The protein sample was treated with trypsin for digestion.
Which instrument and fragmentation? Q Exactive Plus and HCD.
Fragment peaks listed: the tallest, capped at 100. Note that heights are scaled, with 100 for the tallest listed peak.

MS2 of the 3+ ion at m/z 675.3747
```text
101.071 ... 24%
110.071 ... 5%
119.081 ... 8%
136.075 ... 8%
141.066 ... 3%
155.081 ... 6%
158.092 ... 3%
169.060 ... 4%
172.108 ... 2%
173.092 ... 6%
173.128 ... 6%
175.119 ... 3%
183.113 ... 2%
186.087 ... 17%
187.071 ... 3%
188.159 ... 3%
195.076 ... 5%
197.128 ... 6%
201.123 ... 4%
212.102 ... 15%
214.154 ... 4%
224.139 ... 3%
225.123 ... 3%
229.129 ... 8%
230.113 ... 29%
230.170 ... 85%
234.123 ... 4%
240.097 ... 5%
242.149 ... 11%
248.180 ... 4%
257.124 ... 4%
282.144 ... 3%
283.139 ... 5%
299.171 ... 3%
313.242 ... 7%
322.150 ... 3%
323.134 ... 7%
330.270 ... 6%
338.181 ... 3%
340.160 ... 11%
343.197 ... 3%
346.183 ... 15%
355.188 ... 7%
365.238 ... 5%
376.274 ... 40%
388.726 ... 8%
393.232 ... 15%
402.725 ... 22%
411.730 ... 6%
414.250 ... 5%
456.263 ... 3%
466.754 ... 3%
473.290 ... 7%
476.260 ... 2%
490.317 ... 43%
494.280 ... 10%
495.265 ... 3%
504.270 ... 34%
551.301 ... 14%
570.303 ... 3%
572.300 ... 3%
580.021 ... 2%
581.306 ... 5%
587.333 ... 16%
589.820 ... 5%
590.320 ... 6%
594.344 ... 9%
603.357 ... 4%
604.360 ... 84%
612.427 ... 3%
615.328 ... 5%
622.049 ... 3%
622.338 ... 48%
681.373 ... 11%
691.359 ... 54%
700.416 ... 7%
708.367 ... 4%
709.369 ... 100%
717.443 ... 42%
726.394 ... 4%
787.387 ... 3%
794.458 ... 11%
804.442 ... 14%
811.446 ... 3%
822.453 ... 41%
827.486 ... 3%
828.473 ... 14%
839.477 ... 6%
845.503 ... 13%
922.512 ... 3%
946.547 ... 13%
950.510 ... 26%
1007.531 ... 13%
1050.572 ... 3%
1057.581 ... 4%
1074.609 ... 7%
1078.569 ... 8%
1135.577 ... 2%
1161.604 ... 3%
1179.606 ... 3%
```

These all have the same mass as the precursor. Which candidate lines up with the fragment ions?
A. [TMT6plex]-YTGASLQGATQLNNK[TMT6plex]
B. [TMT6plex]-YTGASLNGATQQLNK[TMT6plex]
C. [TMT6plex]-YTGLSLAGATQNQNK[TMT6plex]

Final answer: A, [TMT6plex]-YTGASLQGATQLNNK[TMT6plex].

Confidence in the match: confident, 99%
Peaks accounted for: 101.071 immonium Q, 136.075 immonium Y, 155.081 int AT-H2O, 158.092 int QG-CO, 173.092 int AT, 173.128 int SL-CO, 183.113 int SL-H2O, 186.087 int QG, 201.123 int SL, 212.102 int TQ-H2O, 214.154 int LQ-CO, 230.113 int TQ, 230.170 cleaved tag, 242.149 int LQ, 257.124 int QGA, 299.171 int LQG, 343.197 int TQL, 365.238 a1, 376.274 y1, 393.232 b1, 473.290 y2-NH3, 490.317 y2, 494.280 b2, 551.301 b3, 587.333 y3-NH3, 594.344 a4, 604.360 y3, 622.338 b4, 681.373 a5, 691.359 b5-H2O, 700.416 y4-NH3, 709.369 b5, 717.443 y4, 794.458 a6, 804.442 b6-H2O, 822.453 b6, 828.473 y5-NH3, 845.503 y5, 922.512 a7, 946.547 y6, 950.510 b7, 1007.531 b8, 1050.572 a9, 1057.581 y8-NH3, 1074.609 y8, 1078.569 b9, 1161.604 b10-H2O, 1179.606 b10